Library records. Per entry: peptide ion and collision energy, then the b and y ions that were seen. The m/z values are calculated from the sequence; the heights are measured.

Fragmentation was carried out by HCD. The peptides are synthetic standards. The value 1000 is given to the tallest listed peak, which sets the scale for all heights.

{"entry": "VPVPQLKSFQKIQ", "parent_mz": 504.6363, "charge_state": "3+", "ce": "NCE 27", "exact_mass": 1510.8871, "Mz": [608.8561,197.1284,706.9166,658.3903,296.1969,634.3923,750.4145,1216.7048,147.0764,260.1605,626.8743,683.4163,388.2554,516.3140,560.3297,663.3824,991.5935,878.5094,521.3082,562.8268,439.7584,762.4872,496.3004,375.7109,1119.6521,425.2633,1124.6462,393.2496], "h": [1000,323,281,153,50,34,26,22,21,21,19,17,15,11,11,11,10,10,9,7,5,4,4,4,3,3,2,2], "ann": ["y10 2+","b2","y12 2+","y11 2+","b3","b6","y6","y10","y1","y2","b11 2+","b12 2+","y3","y4","y9 2+","y5","y8","y7","b5","b10 2+","y7 2+","b7","y8 2+","y6 2+","y9","b8 2+","b10","b4"]}

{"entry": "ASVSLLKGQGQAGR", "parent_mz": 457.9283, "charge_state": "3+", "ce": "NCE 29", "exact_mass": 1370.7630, "Mz": [557.8200,673.3376,457.7620,401.2199,801.4326,607.3542,514.3040,458.2609,488.2576,159.0764,650.8702,914.5167,616.3162,303.1775,232.1404,345.1768,175.1190,431.2361,1027.6007,258.1448], "h": [1000,729,378,366,288,220,192,144,144,136,107,102,68,53,31,22,17,12,8,7], "ann": ["y11 2+","y7","y9 2+","y8 2+","y8","y12 2+","y10 2+","b5","y5","b2","y13 2+","y9","y6","y3","y2","b4","y1","y4","y10","b3"]}

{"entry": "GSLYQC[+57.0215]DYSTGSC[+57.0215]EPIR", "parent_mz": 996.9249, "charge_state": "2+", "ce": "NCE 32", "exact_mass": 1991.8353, "Mz": [1006.4622,385.2558,818.3825,1169.5255,1444.5831,919.4302,1284.5525,258.1448,175.1190,1572.6417,761.3610,674.3290,421.2082,786.8245], "h": [1000,979,609,559,545,523,486,385,327,307,287,257,99,83], "ann": ["y9","y3","y7","y10","y12","y8","y11","b3","y1","y13","y6","y5","b4","y13 2+"]}

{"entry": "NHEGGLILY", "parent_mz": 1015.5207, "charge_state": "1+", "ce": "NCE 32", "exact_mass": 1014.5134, "Mz": [608.2787,252.1091,381.1517,495.1946,721.3628,834.4468,438.1732,901.4778], "h": [1000,964,637,451,450,200,138,65], "ann": ["b6","b2","b3","b5","b7","b8","b4","y8"]}

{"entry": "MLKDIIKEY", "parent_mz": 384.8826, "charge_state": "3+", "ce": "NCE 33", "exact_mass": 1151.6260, "Mz": [439.2187,182.0812,488.2537,552.3028,780.4138,454.7580,601.3378,311.1237,511.3000,245.1318,665.3868,373.2268,908.5088,276.6550,714.4219,244.6305], "h": [1000,407,393,255,229,195,148,74,64,60,54,46,42,29,22,21], "ann": ["y3","y1","b4","y4","y6","y7 2+","b5","y2","y8 2+","b2","y5","b3","y7","y4 2+","b6","b4 2+"]}

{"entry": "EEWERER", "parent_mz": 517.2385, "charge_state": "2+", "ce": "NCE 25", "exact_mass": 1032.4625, "Mz": [388.1959,452.7172,175.1190,859.3581,460.2627,259.0925,304.1616,574.2144,730.3155,775.3846,445.1718], "h": [1000,937,608,494,262,122,102,85,36,30,29], "ann": ["y5 2+","y6 2+","y1","b6","y3","b2","y2","b4","b5","y5","b3"]}

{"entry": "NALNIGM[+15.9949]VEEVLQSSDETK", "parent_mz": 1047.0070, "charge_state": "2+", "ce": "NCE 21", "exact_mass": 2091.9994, "Mz": [1567.7156,526.2984,666.2941,907.4367,413.2143,794.3527,1264.5903,954.4670,897.9249,299.1714,1006.5051,1186.5773,1135.5477,829.4236,1363.6587,579.2620,1680.7997,1794.8425,1427.7198,186.0873,1299.6613,492.2300,958.4662,730.3552,1087.5088,248.1605,1510.6941,989.9855,147.1128,583.3198,1514.7520,840.9034,377.2031,1946.9011,1845.8535,1601.7839], "h": [1000,871,744,682,549,504,499,483,468,426,314,313,264,253,249,234,234,227,204,201,191,187,154,146,127,124,122,107,76,68,67,67,48,27,27,21], "ann": ["y14","b5","y6","y8","b4","y7","y11","y17 2+","y16 2+","b3","y9","b11","y10","b8","y12","y5","y15","y16","b13","b2","b12","y4","b9","b7","b10","y2","y13","y18 2+","y1","b6","b14","y15 2+","y3","b18","b17","b15"]}

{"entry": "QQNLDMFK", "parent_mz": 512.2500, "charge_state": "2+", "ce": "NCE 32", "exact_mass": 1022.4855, "Mz": [540.2487,147.1128,294.1812,767.3756,425.2217,653.3327,257.1244,895.4342,730.3188,599.2784,371.1674], "h": [1000,956,894,852,732,342,85,74,27,18,15], "ann": ["y4","y1","y2","y6","y3","y5","b2","y7","b6","b5","b3"]}